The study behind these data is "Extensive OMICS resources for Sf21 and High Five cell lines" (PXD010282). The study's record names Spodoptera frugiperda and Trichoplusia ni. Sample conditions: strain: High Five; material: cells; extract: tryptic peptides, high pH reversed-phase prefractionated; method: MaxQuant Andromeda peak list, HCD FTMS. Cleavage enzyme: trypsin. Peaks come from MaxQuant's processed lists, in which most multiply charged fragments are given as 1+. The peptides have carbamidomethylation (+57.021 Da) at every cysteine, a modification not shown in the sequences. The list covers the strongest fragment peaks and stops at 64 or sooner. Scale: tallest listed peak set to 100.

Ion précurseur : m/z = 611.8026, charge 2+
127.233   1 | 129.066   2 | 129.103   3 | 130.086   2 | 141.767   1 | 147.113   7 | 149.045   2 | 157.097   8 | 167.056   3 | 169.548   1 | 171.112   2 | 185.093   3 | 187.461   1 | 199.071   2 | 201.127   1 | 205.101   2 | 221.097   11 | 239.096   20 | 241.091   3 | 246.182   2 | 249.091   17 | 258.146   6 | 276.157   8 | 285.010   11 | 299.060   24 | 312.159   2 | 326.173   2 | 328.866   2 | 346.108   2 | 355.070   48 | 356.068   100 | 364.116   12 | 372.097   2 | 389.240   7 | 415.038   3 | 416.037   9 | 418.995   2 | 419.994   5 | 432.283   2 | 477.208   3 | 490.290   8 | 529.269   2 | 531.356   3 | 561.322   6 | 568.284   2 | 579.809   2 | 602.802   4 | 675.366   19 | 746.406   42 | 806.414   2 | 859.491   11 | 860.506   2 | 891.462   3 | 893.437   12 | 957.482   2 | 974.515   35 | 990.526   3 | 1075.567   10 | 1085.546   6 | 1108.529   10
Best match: M(+15.99)TDLANATIEK - almost certain, 99%
Calculated mass: 1221.5911 Da | Precursor mass error: -0.4 ppm | Share of listed intensity explained: 42% | Bond coverage: 10 of 10 | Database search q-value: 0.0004 | Precursor neutral mass: 1221.591 Da
Assigned peaks: 147.113 y1; 276.157 y2; 389.240 y3; 490.290 y4; 561.322 y5; 675.366 y6; 746.406 y7; 859.491 y8; 974.515 y9; 1075.567 y10; 249.091 b2; 364.116 b3; 477.208 b4; 129.103 y1-H2O; 130.086 y1-NH3; 258.146 y2-H2O; 957.482 y9-NH3; 185.093 b2-CH4SO; 346.108 b3-H2O; 221.097 a2; 579.809 parent-CH4SO++; 602.802 parent-H2O++